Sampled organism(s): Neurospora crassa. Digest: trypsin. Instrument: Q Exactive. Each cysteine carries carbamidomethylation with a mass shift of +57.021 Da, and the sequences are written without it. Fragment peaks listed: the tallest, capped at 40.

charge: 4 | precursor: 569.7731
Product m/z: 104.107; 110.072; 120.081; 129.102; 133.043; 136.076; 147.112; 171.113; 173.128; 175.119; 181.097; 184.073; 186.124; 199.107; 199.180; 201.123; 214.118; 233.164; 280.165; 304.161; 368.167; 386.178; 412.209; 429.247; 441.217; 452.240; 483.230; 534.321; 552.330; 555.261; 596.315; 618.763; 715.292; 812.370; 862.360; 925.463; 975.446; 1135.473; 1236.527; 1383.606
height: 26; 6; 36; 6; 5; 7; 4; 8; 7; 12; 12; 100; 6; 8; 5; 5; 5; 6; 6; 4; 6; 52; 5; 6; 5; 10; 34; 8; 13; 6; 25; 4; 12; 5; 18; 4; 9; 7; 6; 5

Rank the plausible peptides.
RNDPLPTVFTCLFCNHER
Estimated probability: 0.99

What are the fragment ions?
110.072 is immonium H, 120.081 is immonium F, 133.043 is immonium C(cam), 171.113 is int. PT-CO, 173.128 is int. TV-CO, 175.119 is y1, 181.097 is int. PT-H2O, 199.107 is int. PT, 201.123 is int. TV, 304.161 is y2, 368.167 is b3-H2O, 386.178 is b3, 441.217 is y3, 483.230 is b4, 555.261 is y4, 596.315 is b5, 618.763 is y9 2+, 715.292 is y5, 862.360 is y6, 975.446 is y7, 1135.473 is y8, 1236.527 is y9, 1383.606 is y10

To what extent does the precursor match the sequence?
The theoretical value, m/z 569.7729, yields a relative error of +0.3 ppm.

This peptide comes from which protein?
Transcription elongation factor 1 homolog (NCU01447, Q1K4R2), residues 16 to 33.

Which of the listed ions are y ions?
y1, y2, y3, y4, y5, y6, y7, y8, y9 and y10.